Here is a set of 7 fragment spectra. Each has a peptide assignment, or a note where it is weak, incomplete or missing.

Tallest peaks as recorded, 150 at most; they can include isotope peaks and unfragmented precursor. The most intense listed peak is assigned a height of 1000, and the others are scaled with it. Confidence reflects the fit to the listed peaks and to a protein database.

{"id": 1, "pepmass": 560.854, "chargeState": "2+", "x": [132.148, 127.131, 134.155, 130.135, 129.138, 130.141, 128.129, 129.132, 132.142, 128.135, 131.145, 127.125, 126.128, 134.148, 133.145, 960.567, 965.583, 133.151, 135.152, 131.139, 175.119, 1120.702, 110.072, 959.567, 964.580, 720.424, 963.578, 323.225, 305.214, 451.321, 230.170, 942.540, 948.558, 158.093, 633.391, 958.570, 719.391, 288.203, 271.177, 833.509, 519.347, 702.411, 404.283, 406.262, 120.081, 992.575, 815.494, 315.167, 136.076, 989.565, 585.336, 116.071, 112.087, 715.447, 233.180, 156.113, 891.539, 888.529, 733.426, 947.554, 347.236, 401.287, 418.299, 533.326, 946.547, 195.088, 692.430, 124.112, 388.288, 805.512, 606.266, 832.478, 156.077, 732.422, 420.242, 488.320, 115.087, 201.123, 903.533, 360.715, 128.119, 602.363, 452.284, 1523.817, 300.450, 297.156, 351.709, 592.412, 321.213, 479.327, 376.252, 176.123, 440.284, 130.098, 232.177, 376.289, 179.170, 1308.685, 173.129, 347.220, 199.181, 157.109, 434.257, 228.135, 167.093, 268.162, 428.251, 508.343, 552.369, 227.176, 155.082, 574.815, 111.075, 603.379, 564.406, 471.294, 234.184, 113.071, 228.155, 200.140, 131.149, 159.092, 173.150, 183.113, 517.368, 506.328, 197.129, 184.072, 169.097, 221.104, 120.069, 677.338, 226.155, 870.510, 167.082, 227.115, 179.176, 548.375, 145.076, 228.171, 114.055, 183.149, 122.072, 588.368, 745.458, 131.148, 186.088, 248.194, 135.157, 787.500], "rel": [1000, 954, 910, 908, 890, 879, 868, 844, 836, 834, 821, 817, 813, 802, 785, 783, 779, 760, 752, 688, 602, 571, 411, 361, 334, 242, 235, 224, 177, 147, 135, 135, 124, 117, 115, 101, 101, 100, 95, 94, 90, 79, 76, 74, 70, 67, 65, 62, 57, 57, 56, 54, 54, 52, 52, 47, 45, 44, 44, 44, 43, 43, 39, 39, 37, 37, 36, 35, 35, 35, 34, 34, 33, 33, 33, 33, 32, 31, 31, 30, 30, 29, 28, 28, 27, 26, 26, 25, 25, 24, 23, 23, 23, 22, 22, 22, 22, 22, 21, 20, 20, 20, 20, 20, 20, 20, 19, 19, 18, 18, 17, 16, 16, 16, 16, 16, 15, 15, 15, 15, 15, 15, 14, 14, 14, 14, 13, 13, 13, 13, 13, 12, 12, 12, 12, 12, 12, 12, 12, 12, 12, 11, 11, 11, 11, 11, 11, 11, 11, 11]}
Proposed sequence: [TMTpro]-TLNSLLR (probable)
Modifications: a TMTpro tag on the N-terminus; Backbone bonds with an ion: 6 of 6; Protein: Protein bicaudal D homolog 2 (BICD2, Q8TD16); Taxon: Homo sapiens
Interpreted peaks:
112.087 → imm. R-NH3
126.128 → reporter
127.125 → reporter
127.131 → reporter
128.129 → reporter
128.135 → reporter
129.132 → reporter
129.138 → reporter
130.135 → reporter
130.141 → reporter
131.139 → reporter
131.145 → reporter
131.148 → reporter
131.149 → reporter
132.142 → reporter
132.148 → reporter
133.145 → reporter
133.151 → reporter
134.148 → reporter
134.155 → reporter
135.152 → reporter
135.157 → reporter
157.109 → y1-H2O
158.093 → y1-NH3
175.119 → y1
176.123 → y1 M+1
271.177 → y2-NH3
288.203 → y2
297.156 → int. LNS-H2O
305.214 → intact tag
315.167 → int. LNS
401.287 → y3
406.262 → b1
428.251 → int. LNSL
471.294 → y4-NH3
488.320 → y4
519.347 → b2
585.336 → y5-NH3
602.363 → y5
633.391 → b3
692.430 → a4
702.411 → b4-H2O
715.447 → y6
720.424 → b4
805.512 → a5
815.494 → b5-H2O
833.509 → b5
1120.702 → precursor

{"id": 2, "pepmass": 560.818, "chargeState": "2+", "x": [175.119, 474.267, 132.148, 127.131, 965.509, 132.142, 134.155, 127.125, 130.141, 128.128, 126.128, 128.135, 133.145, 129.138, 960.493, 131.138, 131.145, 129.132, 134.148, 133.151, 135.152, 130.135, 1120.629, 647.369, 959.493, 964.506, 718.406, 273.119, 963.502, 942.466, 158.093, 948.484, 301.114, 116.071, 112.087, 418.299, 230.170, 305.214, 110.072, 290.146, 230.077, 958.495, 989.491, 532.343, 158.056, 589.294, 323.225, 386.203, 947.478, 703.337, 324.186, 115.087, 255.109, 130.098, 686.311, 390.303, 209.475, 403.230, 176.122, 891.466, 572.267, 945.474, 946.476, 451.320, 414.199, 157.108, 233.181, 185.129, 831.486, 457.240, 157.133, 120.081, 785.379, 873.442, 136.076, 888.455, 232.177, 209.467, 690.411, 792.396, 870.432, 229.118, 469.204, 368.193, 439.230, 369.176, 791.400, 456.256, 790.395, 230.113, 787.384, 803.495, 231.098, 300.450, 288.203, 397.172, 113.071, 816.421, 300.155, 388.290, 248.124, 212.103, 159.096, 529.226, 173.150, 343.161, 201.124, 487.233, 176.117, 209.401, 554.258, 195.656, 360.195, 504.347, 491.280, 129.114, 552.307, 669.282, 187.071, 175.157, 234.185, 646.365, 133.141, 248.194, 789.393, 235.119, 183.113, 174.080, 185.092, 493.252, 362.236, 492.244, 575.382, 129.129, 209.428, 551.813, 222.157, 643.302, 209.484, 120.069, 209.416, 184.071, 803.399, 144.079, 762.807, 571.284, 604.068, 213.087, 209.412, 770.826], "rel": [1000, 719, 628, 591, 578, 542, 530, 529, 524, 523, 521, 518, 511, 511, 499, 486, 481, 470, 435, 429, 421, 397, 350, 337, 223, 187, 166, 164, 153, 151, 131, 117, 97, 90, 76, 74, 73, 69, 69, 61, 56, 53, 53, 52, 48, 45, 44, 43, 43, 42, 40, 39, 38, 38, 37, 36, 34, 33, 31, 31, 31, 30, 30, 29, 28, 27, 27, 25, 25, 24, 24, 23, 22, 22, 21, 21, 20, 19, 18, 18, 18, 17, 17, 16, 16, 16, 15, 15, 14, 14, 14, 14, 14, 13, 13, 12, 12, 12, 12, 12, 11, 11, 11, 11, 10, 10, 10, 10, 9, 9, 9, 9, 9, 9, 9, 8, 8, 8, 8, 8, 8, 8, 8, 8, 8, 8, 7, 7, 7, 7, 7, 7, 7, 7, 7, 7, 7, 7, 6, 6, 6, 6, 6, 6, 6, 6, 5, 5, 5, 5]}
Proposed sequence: [TMTpro]-LNDALDR (probable)
Modifications: a TMTpro tag on the N-terminus; Backbone bonds with an ion: 6 of 6
Interpreted peaks:
112.087 → imm. R-NH3
126.128 → reporter
127.125 → reporter
127.131 → reporter
128.128 → reporter
128.135 → reporter
129.114 → imm. R
129.129 → reporter
129.132 → reporter
129.138 → reporter
130.135 → reporter
130.141 → reporter
131.138 → reporter
131.145 → reporter
132.142 → reporter
132.148 → reporter
133.141 → reporter
133.145 → reporter
133.151 → reporter
134.148 → reporter
134.155 → reporter
135.152 → reporter
157.108 → y1-H2O
157.133 → int. AL-CO
158.093 → y1-NH3
159.096 → y1-NH3 M+1
175.119 → y1
176.122 → y1 M+1
185.129 → int. AL
187.071 → int. DA
201.124 → int. LD-CO
229.118 → int. LD
230.077 → int. ND
273.119 → y2-NH3
290.146 → y2
300.155 → int. DAL
301.114 → int. NDA
305.214 → intact tag
386.203 → y3-NH3
390.303 → a1
403.230 → y3
414.199 → int. NDAL
418.299 → b1
456.256 → y4-H2O
457.240 → y4-NH3
474.267 → y4
504.347 → a2
532.343 → b2
551.813 → precursor-H2O++
552.307 → precursor-NH3++
571.284 → y5-H2O
572.267 → y5-NH3
589.294 → y5
647.369 → b3
686.311 → y6-NH3
690.411 → a4
703.337 → y6
718.406 → b4
803.495 → a5
831.486 → b5
1120.629 → precursor

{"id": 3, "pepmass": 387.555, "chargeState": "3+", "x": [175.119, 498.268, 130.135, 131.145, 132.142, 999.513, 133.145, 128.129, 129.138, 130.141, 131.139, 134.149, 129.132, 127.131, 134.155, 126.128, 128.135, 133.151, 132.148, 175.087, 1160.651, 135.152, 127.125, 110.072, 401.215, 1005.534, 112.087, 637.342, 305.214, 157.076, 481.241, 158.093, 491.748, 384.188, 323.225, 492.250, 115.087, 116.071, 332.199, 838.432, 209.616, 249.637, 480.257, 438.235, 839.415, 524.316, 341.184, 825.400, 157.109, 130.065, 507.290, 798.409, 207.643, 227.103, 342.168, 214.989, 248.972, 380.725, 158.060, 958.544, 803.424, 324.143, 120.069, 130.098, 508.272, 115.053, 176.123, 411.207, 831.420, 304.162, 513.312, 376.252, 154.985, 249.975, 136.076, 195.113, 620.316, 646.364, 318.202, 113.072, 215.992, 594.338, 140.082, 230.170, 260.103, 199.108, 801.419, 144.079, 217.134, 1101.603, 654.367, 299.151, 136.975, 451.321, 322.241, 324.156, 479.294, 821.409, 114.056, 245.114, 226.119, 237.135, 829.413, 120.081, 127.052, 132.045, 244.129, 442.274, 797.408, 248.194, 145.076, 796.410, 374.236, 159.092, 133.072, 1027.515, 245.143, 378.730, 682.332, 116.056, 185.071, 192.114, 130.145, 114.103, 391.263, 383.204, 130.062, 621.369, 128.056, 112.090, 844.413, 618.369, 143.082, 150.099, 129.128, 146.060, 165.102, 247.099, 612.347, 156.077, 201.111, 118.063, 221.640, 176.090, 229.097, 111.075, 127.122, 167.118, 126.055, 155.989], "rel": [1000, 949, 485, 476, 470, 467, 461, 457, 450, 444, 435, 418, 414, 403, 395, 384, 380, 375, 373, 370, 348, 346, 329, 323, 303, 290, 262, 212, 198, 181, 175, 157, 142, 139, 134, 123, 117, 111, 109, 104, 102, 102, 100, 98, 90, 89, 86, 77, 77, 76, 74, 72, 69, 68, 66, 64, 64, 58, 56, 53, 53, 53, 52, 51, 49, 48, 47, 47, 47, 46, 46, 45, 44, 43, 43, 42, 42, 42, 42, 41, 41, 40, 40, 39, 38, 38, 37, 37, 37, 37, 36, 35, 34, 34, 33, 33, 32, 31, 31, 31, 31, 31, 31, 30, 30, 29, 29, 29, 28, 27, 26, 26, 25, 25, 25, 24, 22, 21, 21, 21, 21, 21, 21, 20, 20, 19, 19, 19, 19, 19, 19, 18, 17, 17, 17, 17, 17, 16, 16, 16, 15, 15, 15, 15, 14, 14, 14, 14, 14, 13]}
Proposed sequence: no reliable match

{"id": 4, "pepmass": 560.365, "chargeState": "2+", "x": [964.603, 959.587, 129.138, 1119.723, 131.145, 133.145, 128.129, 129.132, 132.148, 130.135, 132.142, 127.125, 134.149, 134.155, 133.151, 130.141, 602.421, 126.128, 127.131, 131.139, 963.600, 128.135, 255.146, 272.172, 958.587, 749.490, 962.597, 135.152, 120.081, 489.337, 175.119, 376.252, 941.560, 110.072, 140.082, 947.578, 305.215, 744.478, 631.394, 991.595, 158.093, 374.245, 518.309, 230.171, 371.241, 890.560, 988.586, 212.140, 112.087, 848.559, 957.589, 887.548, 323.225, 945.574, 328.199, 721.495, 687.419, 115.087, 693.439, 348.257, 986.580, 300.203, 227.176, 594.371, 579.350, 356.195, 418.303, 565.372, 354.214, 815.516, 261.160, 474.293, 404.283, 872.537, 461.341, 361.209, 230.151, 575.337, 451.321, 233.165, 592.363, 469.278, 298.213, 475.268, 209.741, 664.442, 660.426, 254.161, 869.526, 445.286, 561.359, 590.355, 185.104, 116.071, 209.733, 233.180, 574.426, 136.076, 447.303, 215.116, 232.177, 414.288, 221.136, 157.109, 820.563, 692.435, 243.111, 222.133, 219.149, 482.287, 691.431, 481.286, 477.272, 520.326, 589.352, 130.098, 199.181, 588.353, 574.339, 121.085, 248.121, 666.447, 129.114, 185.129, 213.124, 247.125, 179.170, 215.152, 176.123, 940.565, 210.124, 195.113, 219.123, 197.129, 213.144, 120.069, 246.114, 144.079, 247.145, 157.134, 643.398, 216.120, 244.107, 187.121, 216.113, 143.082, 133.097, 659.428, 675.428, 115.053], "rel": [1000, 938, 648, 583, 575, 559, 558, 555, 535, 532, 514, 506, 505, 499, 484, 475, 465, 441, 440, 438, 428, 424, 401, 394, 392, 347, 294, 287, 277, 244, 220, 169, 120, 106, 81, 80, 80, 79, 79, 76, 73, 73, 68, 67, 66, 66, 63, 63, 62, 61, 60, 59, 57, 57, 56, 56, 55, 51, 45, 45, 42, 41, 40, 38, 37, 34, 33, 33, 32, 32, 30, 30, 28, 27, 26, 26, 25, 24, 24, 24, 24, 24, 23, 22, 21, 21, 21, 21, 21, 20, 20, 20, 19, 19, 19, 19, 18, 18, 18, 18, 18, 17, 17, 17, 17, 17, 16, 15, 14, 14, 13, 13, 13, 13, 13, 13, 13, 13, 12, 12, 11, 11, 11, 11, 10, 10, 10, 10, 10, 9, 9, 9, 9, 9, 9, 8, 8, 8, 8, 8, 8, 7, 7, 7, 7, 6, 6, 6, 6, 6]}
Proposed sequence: [TMTpro]-ALLFVPR (likely); alternatively [TMTpro]-AILFVPR (unlikely)
Interpreted peaks (best match):
112.087 → imm. R-NH3
120.081 → imm. F
121.085 → imm. F M+1
126.128 → reporter
127.125 → reporter
127.131 → reporter
128.129 → reporter
128.135 → reporter
129.114 → imm. R
129.132 → reporter
129.138 → reporter
130.135 → reporter
130.141 → reporter
131.139 → reporter
131.145 → reporter
132.142 → reporter
132.148 → reporter
133.145 → reporter
133.151 → reporter
134.149 → reporter
134.155 → reporter
135.152 → reporter
157.109 → y1-H2O
158.093 → y1-NH3
175.119 → y1
176.123 → y1 M+1
254.161 → y2-H2O
255.146 → y2-NH3
272.172 → y2
305.215 → intact tag
348.257 → a1
354.214 → y3-NH3
371.241 → y3
374.245 → int. LLF
376.252 → b1
461.341 → a2
489.337 → b2
518.309 → y4
574.426 → a3
602.421 → b3
631.394 → y5
721.495 → a4
744.478 → y6
749.490 → b4
820.563 → a5
848.559 → b5
1119.723 → precursor

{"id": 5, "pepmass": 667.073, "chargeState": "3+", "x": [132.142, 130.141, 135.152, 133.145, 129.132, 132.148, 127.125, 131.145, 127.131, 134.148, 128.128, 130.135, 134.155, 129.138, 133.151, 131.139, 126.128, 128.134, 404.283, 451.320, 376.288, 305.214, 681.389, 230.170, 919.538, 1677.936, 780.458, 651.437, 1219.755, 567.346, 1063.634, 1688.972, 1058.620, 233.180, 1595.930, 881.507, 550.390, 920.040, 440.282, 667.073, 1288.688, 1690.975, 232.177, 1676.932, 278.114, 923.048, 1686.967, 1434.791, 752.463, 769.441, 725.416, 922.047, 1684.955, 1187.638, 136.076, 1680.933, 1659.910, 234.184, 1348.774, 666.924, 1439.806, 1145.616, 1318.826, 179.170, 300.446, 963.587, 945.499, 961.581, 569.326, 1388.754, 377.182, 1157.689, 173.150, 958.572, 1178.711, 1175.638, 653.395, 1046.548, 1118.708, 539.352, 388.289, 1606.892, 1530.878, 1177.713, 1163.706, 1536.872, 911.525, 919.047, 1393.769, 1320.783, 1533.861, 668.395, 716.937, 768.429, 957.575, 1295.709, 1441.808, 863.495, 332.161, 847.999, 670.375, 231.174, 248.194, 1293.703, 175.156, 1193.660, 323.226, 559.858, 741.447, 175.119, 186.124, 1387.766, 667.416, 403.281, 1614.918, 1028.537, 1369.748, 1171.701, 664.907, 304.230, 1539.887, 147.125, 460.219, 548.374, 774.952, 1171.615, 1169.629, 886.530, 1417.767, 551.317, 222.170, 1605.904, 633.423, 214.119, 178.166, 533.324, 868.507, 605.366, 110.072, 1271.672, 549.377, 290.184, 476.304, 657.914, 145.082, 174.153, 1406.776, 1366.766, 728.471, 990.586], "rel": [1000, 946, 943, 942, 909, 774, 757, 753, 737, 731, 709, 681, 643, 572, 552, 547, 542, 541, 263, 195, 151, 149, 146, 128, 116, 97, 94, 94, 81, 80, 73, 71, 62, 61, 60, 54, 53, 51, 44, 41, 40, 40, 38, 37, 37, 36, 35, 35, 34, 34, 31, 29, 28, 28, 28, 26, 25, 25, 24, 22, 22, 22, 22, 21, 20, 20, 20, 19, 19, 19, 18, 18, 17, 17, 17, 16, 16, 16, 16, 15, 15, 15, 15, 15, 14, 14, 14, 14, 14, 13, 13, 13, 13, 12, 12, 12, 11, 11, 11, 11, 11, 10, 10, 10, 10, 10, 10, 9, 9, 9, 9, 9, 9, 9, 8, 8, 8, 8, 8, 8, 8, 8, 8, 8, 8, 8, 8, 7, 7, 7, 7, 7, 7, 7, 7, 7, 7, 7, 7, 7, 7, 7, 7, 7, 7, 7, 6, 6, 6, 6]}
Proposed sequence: unidentified

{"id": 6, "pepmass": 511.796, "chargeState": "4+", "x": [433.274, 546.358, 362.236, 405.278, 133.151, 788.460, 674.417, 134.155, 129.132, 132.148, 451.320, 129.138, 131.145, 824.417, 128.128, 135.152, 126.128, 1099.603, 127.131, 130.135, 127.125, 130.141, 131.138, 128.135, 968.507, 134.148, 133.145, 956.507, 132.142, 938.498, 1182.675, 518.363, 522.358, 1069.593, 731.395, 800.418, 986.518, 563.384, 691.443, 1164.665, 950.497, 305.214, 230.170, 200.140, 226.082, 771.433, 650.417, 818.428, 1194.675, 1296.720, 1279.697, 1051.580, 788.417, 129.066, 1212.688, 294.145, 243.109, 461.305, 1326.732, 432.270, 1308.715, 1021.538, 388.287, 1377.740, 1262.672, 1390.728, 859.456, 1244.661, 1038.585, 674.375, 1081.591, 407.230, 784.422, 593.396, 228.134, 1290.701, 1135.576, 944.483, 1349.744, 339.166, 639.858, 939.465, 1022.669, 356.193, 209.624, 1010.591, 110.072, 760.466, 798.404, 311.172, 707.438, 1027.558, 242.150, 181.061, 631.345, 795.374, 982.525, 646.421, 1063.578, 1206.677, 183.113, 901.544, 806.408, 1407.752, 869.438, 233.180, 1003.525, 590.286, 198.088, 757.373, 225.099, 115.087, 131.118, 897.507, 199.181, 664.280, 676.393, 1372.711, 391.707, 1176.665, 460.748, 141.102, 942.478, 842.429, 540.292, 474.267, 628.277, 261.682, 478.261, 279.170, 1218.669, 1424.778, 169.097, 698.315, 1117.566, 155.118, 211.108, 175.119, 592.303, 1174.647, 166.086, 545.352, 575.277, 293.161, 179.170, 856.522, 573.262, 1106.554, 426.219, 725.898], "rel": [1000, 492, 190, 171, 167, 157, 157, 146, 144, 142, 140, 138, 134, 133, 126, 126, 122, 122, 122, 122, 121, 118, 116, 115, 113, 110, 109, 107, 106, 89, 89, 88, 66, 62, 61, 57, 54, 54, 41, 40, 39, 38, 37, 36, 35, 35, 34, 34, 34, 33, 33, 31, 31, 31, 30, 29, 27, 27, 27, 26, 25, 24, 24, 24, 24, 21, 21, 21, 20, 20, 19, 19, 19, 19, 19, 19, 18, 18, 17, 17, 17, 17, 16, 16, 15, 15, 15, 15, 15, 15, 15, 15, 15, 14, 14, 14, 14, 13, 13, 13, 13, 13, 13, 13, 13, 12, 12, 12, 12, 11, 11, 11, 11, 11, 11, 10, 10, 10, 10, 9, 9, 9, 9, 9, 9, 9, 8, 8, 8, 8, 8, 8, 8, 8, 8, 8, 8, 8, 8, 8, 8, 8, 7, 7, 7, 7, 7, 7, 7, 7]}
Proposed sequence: not identified

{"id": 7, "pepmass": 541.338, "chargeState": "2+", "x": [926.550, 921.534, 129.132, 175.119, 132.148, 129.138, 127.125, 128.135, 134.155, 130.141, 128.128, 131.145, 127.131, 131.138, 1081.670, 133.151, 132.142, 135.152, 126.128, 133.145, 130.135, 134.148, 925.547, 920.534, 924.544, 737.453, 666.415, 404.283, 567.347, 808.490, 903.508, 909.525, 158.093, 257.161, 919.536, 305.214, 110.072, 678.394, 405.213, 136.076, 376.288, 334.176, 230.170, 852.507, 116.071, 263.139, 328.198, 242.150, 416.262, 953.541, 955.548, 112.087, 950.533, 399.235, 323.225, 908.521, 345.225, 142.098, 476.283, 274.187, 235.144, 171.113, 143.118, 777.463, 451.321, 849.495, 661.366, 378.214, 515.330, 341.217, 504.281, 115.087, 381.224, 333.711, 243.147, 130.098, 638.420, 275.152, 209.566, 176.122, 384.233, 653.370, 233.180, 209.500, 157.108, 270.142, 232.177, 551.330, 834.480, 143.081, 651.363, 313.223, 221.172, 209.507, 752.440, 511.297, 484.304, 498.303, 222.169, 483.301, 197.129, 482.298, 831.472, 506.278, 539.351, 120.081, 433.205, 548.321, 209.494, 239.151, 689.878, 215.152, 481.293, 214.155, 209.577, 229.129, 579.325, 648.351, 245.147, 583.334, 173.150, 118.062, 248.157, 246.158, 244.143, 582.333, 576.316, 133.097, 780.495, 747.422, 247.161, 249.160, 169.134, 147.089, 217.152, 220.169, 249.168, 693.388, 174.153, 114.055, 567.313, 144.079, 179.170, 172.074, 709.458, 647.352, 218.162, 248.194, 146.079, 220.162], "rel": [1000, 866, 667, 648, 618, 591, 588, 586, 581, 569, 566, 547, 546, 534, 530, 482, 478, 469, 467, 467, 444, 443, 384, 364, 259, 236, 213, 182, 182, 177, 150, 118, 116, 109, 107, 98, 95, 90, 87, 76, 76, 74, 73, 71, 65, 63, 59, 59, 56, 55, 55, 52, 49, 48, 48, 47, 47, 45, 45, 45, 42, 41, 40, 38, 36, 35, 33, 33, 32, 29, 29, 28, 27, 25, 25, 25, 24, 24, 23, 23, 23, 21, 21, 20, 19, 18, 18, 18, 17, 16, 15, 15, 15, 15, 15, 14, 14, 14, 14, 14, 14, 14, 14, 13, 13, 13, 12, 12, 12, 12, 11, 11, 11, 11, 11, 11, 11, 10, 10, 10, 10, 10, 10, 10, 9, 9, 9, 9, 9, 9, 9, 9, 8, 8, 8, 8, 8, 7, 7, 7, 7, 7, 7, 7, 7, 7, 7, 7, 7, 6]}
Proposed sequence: [TMTpro]-VYVAAVR (probable)
Modifications: a TMTpro tag on the N-terminus; Backbone bonds with an ion: 6 of 6
Interpreted peaks:
112.087 → imm. R-NH3
126.128 → reporter
127.125 → reporter
127.131 → reporter
128.128 → reporter
128.135 → reporter
129.132 → reporter
129.138 → reporter
130.135 → reporter
130.141 → reporter
131.138 → reporter
131.145 → reporter
132.142 → reporter
132.148 → reporter
133.145 → reporter
133.151 → reporter
134.148 → reporter
134.155 → reporter
135.152 → reporter
136.076 → imm. Y
157.108 → y1-H2O
158.093 → y1-NH3
175.119 → y1
176.122 → y1 M+1
242.150 → int. VAA
257.161 → y2-NH3
274.187 → y2
305.214 → intact tag
328.198 → y3-NH3
334.176 → int. YVA
341.217 → int. VAAV
345.225 → y3
376.288 → a1
399.235 → y4-NH3
404.283 → b1
405.213 → int. YVAA
416.262 → y4
498.303 → y5-NH3
515.330 → y5
539.351 → a2
567.347 → b2
638.420 → a3
661.366 → y6-NH3
666.415 → b3
678.394 → y6
709.458 → a4
737.453 → b4
780.495 → a5
808.490 → b5
1081.670 → precursor

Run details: The specimen is from Homo sapiens. The digest was prepared with trypsin. Tandem mass spectra were obtained on Q Exactive HF-X. Peaks come from MaxQuant's processed lists, in which most multiply charged fragments are given as 1+.